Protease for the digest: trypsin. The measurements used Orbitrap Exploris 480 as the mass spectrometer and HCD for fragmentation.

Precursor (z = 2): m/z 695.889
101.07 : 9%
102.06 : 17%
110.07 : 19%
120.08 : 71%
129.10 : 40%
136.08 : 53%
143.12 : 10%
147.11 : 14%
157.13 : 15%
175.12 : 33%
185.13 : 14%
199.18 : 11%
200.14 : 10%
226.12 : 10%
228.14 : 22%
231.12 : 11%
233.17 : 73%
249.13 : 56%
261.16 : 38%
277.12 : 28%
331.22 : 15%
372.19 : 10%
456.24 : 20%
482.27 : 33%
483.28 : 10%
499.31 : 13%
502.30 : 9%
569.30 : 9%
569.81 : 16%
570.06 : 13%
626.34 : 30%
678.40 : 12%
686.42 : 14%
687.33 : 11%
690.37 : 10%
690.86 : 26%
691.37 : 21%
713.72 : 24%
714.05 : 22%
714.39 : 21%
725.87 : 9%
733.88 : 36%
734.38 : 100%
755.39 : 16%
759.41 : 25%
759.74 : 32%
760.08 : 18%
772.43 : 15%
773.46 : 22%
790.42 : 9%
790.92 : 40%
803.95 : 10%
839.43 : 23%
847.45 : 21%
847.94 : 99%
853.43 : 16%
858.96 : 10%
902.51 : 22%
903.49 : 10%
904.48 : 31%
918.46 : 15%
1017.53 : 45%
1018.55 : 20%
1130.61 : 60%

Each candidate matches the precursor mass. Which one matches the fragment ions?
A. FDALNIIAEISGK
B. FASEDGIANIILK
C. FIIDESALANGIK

(C)
b and y ion matches: 1 for A, 1 for B and 8 for C.

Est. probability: 99%
Peak identities: 102.06 imm E, 120.08 imm F, 129.10 y1-H2O, 147.11 y1, 233.17 a2, 261.16 b2, 502.30 y5, 686.42 y7, 687.33 b6-H2O, 773.46 y8, 902.51 y9, 1017.53 y10, 1130.61 y11